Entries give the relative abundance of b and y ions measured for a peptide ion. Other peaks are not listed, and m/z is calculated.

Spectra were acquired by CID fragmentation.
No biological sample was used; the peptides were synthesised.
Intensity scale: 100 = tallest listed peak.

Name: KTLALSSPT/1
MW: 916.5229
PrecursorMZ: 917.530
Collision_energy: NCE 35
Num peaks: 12
304.150 1 y3
343.234 1 b3
391.182 1 y4
414.271 3 b4
504.266 1 y5
527.355 20 b5
575.304 3 y6
614.387 17 b6
688.388 2 y7
701.419 100 b7
789.435 3 y8
798.472 12 b8

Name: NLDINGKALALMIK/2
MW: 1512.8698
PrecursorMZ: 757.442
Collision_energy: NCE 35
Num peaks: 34
228.134 10 b2
260.197 7 y2
343.161 24 b3
378.206 1 b7^2
380.243 1 y7^2
391.237 16 y3
413.725 1 b8^2
444.291 1 y8^2
456.245 10 b4
470.267 2 b9^2
504.321 17 y4
505.785 6 b10^2
529.823 9 y10^2
562.327 14 b11^2
570.288 8 b5
575.359 21 y5
586.365 47 y11^2
627.847 11 b12^2
643.879 61 y12^2
684.389 9 b13^2
688.443 23 y6
700.421 33 y13^2
759.480 4 y7
826.442 11 b8
887.575 12 y8
939.526 10 b9
944.596 36 y9
1010.563 18 b10
1058.639 100 y10
1123.647 26 b11
1171.723 26 y11
1254.688 27 b12
1286.750 29 y12
1367.771 20 b13

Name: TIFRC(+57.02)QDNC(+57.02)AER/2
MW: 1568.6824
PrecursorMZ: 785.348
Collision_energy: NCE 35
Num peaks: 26
304.162 1 y2
362.207 1 b3
375.199 2 y3
403.703 1 b6^2
461.216 1 b7^2
518.237 7 b8^2
518.309 7 b4
526.698 1 y8^2
535.229 4 y4
598.253 2 b9^2
604.748 1 y9^2
649.272 100 y5
678.283 6 y10^2
678.339 6 b5
734.825 3 y11^2
764.299 11 y6
806.398 4 b6
892.358 5 y7
921.425 97 b7
1035.468 6 b8
1052.388 16 y8
1195.498 4 b9
1208.490 1 y9
1266.535 4 b10
1355.558 1 y10
1395.578 14 b11

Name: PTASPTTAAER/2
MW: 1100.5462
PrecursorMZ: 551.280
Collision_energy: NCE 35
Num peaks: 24
175.119 2 y1
199.108 14 b2
270.145 6 b3
274.145 1 y5^2
304.162 1 y2
357.177 28 b4
373.196 5 y7^2
375.199 4 y3
416.712 3 y8^2
446.236 5 y4
452.230 1 y9^2
454.230 2 b5
502.754 4 y10^2
547.283 2 y5
555.277 1 b6
648.331 4 y6
656.325 1 b7
727.362 3 b8
745.384 100 y7
798.399 1 b9
832.416 36 y8
903.453 57 y9
927.442 4 b10
1004.501 12 y10

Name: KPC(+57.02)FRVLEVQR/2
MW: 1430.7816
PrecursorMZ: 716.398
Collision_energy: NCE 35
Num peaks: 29
226.155 15 b2
303.178 6 y2
345.181 1 b5^2
372.224 3 y6^2
386.186 4 b3
394.715 2 b6^2
402.246 84 y3
450.275 5 y7^2
451.257 5 b7^2
515.779 7 b8^2
523.809 28 y8^2
531.289 17 y4
533.254 9 b4
565.313 19 b9^2
603.824 50 y9^2
629.342 33 b10^2
644.373 56 y5
652.351 92 y10^2
689.355 31 b5
743.441 37 y6
788.424 7 b6
899.542 4 y7
901.508 13 b7
1030.550 100 b8
1046.611 6 y8
1129.619 21 b9
1206.641 20 y9
1257.677 62 b10
1303.694 3 y10

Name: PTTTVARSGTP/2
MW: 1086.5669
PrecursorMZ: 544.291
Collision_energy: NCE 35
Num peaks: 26
199.108 14 b2
217.118 9 y2
259.140 1 y5^2
274.140 1 y3
300.155 4 b3
344.193 2 y7^2
361.172 2 y4
364.208 3 b7^2
401.203 9 b4
407.725 4 b8^2
436.235 32 b9^2
445.241 5 y9^2
486.759 100 b10^2
495.764 14 y10^2
500.271 28 b5
517.273 55 y5
571.309 6 b6
588.310 65 y6
687.378 27 y7
727.410 17 b7
788.426 33 y8
814.442 5 b8
871.463 28 b9
889.474 70 y9
972.511 77 b10
990.521 14 y10

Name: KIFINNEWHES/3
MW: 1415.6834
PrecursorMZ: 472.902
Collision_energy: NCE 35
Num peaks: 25
195.131 1 b3^2
235.092 1 y2
242.186 7 b2
251.673 1 b4^2
279.619 3 y4^2
308.694 6 b5^2
344.140 4 y5^2
365.716 6 b6^2
372.151 11 y3
389.255 12 b3
401.162 10 y6^2
430.237 78 b7^2
458.183 19 y7^2
502.339 21 b4
514.725 12 y8^2
523.277 5 b8^2
558.231 100 y4
588.259 6 y9^2
616.382 8 b5
656.328 18 b10^2
687.273 7 y5
730.425 5 b6
801.316 4 y6
859.467 2 b7
915.359 1 y7